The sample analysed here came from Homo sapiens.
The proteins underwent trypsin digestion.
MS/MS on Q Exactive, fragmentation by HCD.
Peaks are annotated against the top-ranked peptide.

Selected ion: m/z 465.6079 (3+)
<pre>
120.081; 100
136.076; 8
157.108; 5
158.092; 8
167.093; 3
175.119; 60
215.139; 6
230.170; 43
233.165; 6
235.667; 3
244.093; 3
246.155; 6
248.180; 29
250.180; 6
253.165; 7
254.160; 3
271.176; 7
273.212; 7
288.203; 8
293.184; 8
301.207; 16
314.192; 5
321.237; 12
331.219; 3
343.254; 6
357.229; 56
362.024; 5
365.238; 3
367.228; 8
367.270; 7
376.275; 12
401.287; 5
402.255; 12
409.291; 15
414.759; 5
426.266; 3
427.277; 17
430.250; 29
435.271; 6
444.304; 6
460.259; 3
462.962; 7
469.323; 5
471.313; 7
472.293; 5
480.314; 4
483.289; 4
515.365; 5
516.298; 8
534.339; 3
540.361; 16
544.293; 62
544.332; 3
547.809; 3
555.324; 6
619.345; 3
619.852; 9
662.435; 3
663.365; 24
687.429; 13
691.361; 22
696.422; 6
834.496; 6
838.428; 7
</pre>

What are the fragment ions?
y1 +R (175.119); y2 +R (331.219); y3 +L (444.304); y6 2+ +FFI (426.266); y7 2+ +N (483.289); y8 2+ +E (547.809); b1 +(tmt)-A (301.207); b2 +E (430.250); b3 +N (544.293); b4 +F (691.361); b5 +F (838.428); y1-H2O (157.108); y1-NH3 (158.092); y2-NH3 (314.192); y3-NH3 (427.277); y4-NH3 (540.361); y5-NH3 (687.429); y6-NH3 (834.496); a1 (273.212); a2 (402.255); a3 (516.298); a4 (663.365); internal-EN (244.093); imm. F (120.081); whole tag (230.170)

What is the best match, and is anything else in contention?
(tmt)-AENFFILRR (99%)

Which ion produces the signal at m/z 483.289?
Ion y7 2+ is the peak at m/z 483.289: the last 7 residues (NFFILRR), charge 2+.

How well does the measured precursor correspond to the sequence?
The error is -1.0 ppm relative to the theoretical m/z of 465.6084.